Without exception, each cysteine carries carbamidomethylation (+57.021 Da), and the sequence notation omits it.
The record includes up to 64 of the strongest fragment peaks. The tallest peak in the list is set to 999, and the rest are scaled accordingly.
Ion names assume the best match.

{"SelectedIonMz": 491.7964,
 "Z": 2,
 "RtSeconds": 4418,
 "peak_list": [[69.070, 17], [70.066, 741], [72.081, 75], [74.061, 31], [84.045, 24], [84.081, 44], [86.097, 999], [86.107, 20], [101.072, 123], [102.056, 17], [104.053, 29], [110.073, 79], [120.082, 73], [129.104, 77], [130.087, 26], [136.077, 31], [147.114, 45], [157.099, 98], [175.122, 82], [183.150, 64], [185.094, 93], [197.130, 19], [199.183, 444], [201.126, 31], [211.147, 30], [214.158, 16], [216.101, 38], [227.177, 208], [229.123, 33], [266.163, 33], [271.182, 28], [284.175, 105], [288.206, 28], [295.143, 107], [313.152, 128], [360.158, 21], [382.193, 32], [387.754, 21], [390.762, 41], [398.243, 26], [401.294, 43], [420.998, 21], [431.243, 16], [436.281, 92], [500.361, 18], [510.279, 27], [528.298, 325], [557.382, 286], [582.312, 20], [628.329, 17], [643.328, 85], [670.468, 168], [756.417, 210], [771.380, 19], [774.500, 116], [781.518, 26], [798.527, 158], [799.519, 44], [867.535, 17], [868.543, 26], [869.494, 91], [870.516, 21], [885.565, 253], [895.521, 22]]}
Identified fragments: 147.114 = y1; 284.175 = y2; 431.243 = y3; 528.298 = y4; 643.328 = y5; 756.417 = y6; 869.494 = y7; 227.177 = b2; 129.104 = y1-H2O; 130.087 = y1-NH3; 266.163 = y2-H2O; 199.183 = a2; 360.158 = int. DPF; 382.193 = int. PFH; 70.066 = immonium P; 84.081 = immonium K-NH3; 86.097 = immonium L/I; 110.073 = immonium H; 120.082 = immonium F
Peptide candidates:
  ILIDPFHK (almost certain)
Modifications: none
Error: +13.7 ppm
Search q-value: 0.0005
Taxon: Homo sapiens
Measured neutral mass: 981.578 Da
Cleavage: one end was not made by the enzyme
Residues the ladder does not order: none

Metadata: The sample was prepared from Homo sapiens. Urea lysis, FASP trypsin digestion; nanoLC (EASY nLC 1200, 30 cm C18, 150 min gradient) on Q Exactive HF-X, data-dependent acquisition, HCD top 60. Experimental condition: strain: HK-2; material: cells. Digest: trypsin. How were the ions fragmented? By HCD.